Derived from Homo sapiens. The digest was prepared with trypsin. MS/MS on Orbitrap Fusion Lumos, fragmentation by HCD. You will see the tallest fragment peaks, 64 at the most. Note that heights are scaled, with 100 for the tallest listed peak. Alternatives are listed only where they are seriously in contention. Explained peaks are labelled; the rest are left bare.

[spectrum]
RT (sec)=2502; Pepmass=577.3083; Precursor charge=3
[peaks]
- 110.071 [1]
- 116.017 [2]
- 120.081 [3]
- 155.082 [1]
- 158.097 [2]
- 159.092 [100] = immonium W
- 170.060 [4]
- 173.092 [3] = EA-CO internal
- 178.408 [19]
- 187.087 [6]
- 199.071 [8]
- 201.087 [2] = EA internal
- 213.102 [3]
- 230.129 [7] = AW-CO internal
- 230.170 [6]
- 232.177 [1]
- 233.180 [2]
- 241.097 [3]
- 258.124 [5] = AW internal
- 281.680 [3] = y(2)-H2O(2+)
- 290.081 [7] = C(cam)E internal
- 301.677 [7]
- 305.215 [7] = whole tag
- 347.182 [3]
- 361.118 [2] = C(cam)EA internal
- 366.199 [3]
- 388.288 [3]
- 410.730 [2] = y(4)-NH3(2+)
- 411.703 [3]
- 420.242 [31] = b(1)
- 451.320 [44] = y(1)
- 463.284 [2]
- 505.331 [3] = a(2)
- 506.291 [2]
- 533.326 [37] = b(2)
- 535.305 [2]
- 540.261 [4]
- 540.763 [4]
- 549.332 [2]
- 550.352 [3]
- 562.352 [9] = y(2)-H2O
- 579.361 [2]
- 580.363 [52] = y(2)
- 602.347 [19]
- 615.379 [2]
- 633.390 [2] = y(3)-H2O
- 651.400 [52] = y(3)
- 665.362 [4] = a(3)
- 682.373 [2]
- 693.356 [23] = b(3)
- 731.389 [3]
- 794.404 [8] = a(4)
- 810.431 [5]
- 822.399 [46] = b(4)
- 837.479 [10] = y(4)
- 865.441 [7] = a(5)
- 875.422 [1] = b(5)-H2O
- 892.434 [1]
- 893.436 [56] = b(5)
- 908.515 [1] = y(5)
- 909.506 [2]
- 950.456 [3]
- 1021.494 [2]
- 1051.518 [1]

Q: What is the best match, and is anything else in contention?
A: (tmtpro)-DIC(cam)EAWAEK(tmtpro)
Chance of being right: 99%